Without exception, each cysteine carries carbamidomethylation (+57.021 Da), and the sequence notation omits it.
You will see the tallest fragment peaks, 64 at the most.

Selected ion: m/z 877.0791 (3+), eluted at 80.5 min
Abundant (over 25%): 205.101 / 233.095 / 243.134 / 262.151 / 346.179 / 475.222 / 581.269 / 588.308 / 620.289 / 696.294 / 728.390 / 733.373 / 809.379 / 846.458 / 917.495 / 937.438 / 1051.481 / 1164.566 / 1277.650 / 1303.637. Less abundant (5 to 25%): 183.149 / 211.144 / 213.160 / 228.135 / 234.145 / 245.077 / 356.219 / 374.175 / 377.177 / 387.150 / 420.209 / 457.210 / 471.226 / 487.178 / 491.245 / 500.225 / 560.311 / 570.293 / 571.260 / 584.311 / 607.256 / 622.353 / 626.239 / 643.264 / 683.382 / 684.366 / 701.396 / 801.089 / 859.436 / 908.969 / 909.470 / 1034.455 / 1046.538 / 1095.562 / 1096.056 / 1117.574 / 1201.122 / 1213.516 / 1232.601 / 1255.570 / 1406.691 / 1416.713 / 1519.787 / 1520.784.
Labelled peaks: 234.145 y2 +SK, 420.209 y4 +GE, 491.245 y5 +A, 620.289 y6 +E, 733.373 y7 +I, 846.458 y8 +L, 917.495 y9 +A, 1046.538 y10 +E, 1117.574 y11 +A, 1232.601 y12 +D, 1303.637 y13 +A, 1416.713 y14 +L, 245.077 b2 +DE, 487.178 b4 +NQ, 643.264 b6 +GV, 1213.516 b11, 626.239 b6-NH3, 356.219 internal LIE, 387.150 internal ADAE
Shortlist: {"DENQGVNEQQALADAEALIEAGESK": 0.99}
PTMs: none
Molecular formula: C107H173N31O46
Calculated monoisotopic mass: 2628.2151 Da
Intensity explained: 25%
Backbone bonds with an ion: 15 of 24
Species: Psylliodes chrysocephalus
Measured neutral mass: 2628.215 Da
Residues whose order the peaks leave open: D1-E2, N3-Q4, G5-V6, N7-A11, G22-E23, S24-K25

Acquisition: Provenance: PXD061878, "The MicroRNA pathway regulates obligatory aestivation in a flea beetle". The specimen is from Psylliodes chrysocephalus. Recorded for this sample: material: whole body, adult females (pool of 4). Protein cleavage by trypsin. Instrument used: Q Exactive. Fragmentation used: HCD.